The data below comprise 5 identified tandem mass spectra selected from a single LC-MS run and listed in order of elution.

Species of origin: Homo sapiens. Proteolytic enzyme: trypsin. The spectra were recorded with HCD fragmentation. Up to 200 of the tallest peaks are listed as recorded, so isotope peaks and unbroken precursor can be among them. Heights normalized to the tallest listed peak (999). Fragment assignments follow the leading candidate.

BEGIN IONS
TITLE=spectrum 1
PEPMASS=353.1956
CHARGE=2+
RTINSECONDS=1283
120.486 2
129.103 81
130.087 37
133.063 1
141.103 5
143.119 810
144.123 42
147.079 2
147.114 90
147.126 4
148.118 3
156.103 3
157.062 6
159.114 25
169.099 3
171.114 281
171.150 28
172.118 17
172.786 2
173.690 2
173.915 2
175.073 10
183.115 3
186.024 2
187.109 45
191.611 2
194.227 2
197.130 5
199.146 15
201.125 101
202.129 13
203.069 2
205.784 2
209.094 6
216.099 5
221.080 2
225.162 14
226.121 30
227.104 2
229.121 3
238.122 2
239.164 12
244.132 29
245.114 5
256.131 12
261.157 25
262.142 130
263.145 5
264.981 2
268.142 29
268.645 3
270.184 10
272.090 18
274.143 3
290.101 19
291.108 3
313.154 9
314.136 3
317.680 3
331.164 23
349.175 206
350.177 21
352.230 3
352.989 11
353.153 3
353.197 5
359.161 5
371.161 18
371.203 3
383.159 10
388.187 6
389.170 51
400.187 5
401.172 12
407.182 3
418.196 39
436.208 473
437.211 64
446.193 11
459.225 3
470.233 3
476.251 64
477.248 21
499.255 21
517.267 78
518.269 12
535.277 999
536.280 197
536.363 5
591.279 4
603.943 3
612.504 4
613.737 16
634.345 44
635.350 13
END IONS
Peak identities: y1 +K 147.114, y2 +D 262.142, y3 +S 349.175, y4 +S 436.208, y5 +V 535.277, y5++ 268.142, y6 +V 634.345, y6++ 317.680, b2 +AV 171.114, b3 +V 270.184, y1-H2O 129.103, y1-NH3 130.087, y2-H2O 244.132, y2-NH3 245.114, y3-H2O 331.164, y4-H2O 418.196, y5-H2O 517.267, a2 143.119, prec++ 353.197, internal-SS-CO 147.079, internal-SS-H2O 157.062, internal-VS-CO 159.114, internal-VS-H2O 169.099, internal-VV-CO 171.150, internal-SS 175.073, internal-VS 187.109, internal-VV 199.146, internal-SD 203.069, internal-VSS-H2O 256.131, internal-SSD-H2O 272.090, internal-VSS 274.143, internal-SSD 290.101, internal-VSSD 389.170, a2 M+1 144.123, y1 M+1 148.118, b2 M+1 172.118, y2 M+1 263.145, y5++ M+1 268.645, y3 M+1 350.177, y4 M+1 437.211, y5-H2O M+1 518.269, y5 M+1 536.280, y6 M+1 635.350
Proposed sequence: AVVSSDK (99%)
Calculated mass: 704.3705 Da
Cleavages seen: 6 of 6
Protein match: Peptidylprolyl isomerase domain and WD repeat-containing protein 1 (PPWD1, Q96BP3)
Species: Homo sapiens

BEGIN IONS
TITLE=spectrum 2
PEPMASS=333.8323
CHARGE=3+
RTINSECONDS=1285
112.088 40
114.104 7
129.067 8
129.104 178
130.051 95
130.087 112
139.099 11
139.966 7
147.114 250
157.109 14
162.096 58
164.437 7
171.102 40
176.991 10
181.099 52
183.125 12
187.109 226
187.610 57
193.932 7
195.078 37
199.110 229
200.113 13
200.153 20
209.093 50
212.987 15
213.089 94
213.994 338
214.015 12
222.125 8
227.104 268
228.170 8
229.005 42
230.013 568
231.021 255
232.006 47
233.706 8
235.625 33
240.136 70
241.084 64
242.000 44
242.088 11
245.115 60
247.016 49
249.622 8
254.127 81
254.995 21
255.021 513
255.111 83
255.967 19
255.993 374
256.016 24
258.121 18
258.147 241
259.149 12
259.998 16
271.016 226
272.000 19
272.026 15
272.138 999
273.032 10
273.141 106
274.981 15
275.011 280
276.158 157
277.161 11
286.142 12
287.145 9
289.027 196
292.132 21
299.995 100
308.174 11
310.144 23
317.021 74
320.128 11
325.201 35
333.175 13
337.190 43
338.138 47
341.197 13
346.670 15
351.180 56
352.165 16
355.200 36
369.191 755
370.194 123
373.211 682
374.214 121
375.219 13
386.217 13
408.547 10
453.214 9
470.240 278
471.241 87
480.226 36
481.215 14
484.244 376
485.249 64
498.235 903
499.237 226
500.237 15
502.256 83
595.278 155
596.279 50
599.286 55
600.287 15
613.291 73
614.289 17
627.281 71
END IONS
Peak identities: y1 +K 147.114, y2 +E 276.158, y3 +P 373.211, y3++ 187.109, y4 +E 502.256, b2 +RD 272.138, b3 +P 369.191, b4 +E 498.235, b4++ 249.622, b5 +E 627.281, y1-H2O 129.104, y1-NH3 130.087, y2-H2O 258.147, y3-H2O 355.200, y4-H2O 484.244, y5-H2O 613.291, b2-H2O 254.127, b2-NH3 255.111, b3-H2O 351.180, b3-NH3 352.165, b4-H2O 480.226, a3 341.197, a4 470.240, a5 599.286, internal-PE-CO 199.110, internal-PE-H2O 209.093, internal-DP 213.089, internal-PE 227.104, imm R-NH3 112.088, y3++ M+1 187.610, internal-PE-CO M+1 200.113, y2-H2O M+1 259.149, b2 M+1 273.141, y2 M+1 277.161, b3 M+1 370.194, y3 M+1 374.214, y3 M+2 375.219, a4 M+1 471.241, y4-H2O M+1 485.249, b4 M+1 499.237, b4 M+2 500.237, a5 M+1 600.287, y5-H2O M+1 614.289
Proposed sequence: RDPEEPEK (99%)
Calculated mass: 998.4669 Da
Cleavages seen: 6 of 7
Protein match: Peptidylprolyl isomerase domain and WD repeat-containing protein 1 (PPWD1, Q96BP3)
Species: Homo sapiens

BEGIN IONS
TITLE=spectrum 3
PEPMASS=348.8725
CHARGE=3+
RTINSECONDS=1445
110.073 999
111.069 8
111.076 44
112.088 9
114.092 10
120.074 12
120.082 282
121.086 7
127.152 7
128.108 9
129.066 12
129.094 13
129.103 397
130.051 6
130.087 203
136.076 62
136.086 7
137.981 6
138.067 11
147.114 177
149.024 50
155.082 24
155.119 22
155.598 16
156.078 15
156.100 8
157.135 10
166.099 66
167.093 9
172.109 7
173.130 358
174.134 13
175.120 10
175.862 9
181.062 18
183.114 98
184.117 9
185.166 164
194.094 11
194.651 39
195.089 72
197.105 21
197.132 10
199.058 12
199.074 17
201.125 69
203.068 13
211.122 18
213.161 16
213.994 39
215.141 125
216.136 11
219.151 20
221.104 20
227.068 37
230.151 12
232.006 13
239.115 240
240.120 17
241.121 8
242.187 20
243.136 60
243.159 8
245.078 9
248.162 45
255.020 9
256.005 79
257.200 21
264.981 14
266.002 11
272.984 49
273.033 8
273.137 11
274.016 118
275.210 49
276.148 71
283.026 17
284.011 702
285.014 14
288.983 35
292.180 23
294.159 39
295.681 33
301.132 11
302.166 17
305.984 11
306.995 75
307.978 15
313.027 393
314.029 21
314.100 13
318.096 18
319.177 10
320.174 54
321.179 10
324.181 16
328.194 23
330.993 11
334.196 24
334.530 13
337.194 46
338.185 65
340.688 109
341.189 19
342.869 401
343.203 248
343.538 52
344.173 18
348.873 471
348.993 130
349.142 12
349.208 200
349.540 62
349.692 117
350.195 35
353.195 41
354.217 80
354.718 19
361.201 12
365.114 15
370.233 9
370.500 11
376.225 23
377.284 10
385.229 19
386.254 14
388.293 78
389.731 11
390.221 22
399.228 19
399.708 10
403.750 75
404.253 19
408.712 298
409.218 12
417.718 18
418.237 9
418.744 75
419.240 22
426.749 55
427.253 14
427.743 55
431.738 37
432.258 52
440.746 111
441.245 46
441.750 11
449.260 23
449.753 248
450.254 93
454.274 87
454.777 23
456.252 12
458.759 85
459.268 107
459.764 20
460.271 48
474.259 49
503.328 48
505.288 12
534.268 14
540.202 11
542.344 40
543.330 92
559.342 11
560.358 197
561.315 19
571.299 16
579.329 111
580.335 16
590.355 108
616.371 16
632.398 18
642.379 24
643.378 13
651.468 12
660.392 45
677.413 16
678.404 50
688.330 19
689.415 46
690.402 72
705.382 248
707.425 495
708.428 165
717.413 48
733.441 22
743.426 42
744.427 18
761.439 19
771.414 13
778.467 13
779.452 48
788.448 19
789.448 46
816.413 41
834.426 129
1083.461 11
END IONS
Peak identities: y1 +K 147.114, y2 +T 248.162, y5 +GRV 560.358, y6 +F 707.425, y6++ 354.217, y7++ +V 403.750, y8++ +T 454.274, b2 +HT 239.115, b3 +V 338.185, b7++ 399.228, b8++ +T 449.753, y1-H2O 129.103, y1-NH3 130.087, y2-H2O 230.151, y5-H2O 542.344, y5-NH3 543.330, y6-H2O 689.415, y6-NH3 690.402, b2-H2O 221.104, b3-H2O 320.174, b6-H2O++ 340.688, b7-H2O++ 390.221, b8-H2O++ 440.746, a2 211.122, prec-H2O+++ 342.869, prec+++ 348.873, internal-TV-CO 173.130, internal-TV-H2O 183.114, internal-TV 201.125, internal-FGR 361.201, internal-VFGR 460.271, imm H 110.073, imm R-NH3 112.088, imm F 120.082, imm H M+1 111.076, imm F M+1 121.086, internal-TV-CO M+1 174.134, internal-TV-H2O M+1 184.117, b2 M+1 240.120, b3-H2O M+1 321.179, b6-H2O++ M+1 341.189, prec-H2O+++ M+1 343.203, prec-H2O+++ M+2 343.538, prec+++ M+1 349.208, prec+++ M+2 349.540, y6++ M+1 354.718, y7++ M+1 404.253, b8-H2O++ M+1 441.245, b8-H2O++ M+2 441.750, b8++ M+1 450.254, y8++ M+1 454.777, y6 M+1 708.428
Proposed sequence: HTVFGRVTK (99%)
Calculated mass: 1043.5876 Da
Cleavages seen: 6 of 8
Protein match: Peptidylprolyl isomerase domain and WD repeat-containing protein 1 (PPWD1, Q96BP3)
Species: Homo sapiens

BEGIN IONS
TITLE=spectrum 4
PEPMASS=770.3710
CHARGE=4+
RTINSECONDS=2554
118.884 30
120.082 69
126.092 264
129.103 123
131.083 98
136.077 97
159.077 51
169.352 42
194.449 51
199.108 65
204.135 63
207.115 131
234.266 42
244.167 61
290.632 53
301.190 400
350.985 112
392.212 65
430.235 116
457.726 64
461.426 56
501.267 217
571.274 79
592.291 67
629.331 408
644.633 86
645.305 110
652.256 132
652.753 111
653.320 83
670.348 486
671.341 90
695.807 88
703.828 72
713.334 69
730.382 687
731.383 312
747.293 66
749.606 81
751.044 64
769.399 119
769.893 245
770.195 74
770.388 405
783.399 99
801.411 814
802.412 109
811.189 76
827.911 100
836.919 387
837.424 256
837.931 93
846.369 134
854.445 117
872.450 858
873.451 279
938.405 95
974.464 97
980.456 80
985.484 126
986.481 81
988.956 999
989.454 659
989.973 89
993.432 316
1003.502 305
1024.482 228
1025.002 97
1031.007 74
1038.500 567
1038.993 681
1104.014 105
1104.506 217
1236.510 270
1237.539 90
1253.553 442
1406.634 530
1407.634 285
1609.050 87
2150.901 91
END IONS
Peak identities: y2 +PK 244.167, y3 +G 301.190, y4 +E 430.235, y5 +A 501.267, y6 +Q 629.331, y7 +T 730.382, y8 +A 801.411, y9 +A 872.450, y10 +M 1003.502, y16++ 836.919, b2 +SA 159.077, b7 747.293, b8 +V 846.369, b9 +F 993.432, b11 +NE 1236.510, b12 +K(ac) 1406.634, b12++ 703.828, b17++ 988.956, b18++ +V 1038.500, b19++ +M 1104.014, y1-H2O 129.103, y7-NH3 713.334, y8-H2O 783.399, y8-H2O++ 392.212, y9-H2O 854.445, y10-H2O 985.484, y16-H2O++ 827.911, b17-NH3++ 980.456, a2 131.083, internal-PSKEE 571.274, internal-PSKEEV 670.348, imm F 120.082, imm K(ac)-NH3 126.092, y7 M+1 731.383, y8 M+1 802.412, y16++ M+1 837.424, y16++ M+2 837.931, y9 M+1 873.451, y10-H2O M+1 986.481, b17++ M+1 989.454, b18++ M+1 1038.993, b12 M+1 1407.634
Proposed sequence: SADSDRDVFNEK(ac)PSKEEVMAATQAEGPK (99%)
Calculated mass: 3077.4248 Da
Cleavages seen: 16 of 27
Protein match: Peptidylprolyl isomerase domain and WD repeat-containing protein 1 (PPWD1, Q96BP3)
Species: Homo sapiens

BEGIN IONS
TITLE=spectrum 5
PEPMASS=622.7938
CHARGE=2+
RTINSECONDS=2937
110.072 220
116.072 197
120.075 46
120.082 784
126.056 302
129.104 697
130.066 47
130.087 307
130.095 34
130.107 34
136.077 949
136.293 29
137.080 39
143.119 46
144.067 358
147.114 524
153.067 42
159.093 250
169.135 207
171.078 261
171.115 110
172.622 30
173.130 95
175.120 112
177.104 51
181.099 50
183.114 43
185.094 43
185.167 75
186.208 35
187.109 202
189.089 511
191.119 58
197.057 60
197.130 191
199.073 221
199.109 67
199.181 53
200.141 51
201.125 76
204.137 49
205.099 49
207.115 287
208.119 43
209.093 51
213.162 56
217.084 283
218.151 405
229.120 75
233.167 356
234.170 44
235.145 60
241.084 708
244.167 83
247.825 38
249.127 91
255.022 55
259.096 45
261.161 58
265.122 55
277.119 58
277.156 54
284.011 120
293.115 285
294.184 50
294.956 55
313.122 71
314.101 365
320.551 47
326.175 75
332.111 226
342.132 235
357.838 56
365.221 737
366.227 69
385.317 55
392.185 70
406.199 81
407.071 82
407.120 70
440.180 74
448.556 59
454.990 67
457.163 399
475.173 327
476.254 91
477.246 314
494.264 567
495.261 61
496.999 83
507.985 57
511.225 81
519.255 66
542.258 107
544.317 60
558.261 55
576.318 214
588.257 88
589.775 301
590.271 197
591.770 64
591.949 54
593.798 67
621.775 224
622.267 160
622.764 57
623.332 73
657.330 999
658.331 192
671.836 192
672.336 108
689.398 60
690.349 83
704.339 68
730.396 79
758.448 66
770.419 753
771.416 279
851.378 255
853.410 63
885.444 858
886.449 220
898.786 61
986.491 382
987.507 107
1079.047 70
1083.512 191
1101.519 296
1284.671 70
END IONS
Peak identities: y1 +K 147.114, y2 +A 218.151, y3 +F 365.221, y4 +E 494.264, y5 +Y 657.330, y6 +L 770.419, y7 +D 885.444, y8 +T 986.491, y9 +D 1101.519, b1 +(ac)-T 144.067, b2 +D 259.096, b4 +TD 475.173, b5 +L 588.257, y1-H2O 129.104, y1-NH3 130.087, y2-H2O 200.141, y2-NH3 201.125, y4-H2O 476.254, y9-H2O 1083.512, y9-H2O++ 542.258, b2-H2O 241.084, b3-H2O 342.132, b4-H2O 457.163, a1 116.072, internal-DT-CO 189.089, internal-DT-H2O 199.073, internal-DT 217.084, internal-DL 229.120, internal-EF-CO 249.127, internal-YE-CO 265.122, internal-EF 277.119, internal-LY 277.156, internal-YE 293.115, internal-DTD-H2O 314.101, internal-DTD 332.111, internal-DLY 392.185, internal-LYE 406.199, internal-YEFA 511.225, imm F 120.082, imm Y 136.077, imm Y M+1 137.080, y3 M+1 366.227, y5 M+1 658.331, y6 M+1 771.416, y7 M+1 886.449
Proposed sequence: (ac)-TDTDLYEFAK (99%)
Calculated mass: 1243.5608 Da
Cleavages seen: 9 of 9
Protein match: Peptidylprolyl isomerase domain and WD repeat-containing protein 1 (PPWD1, Q96BP3)
Species: Homo sapiens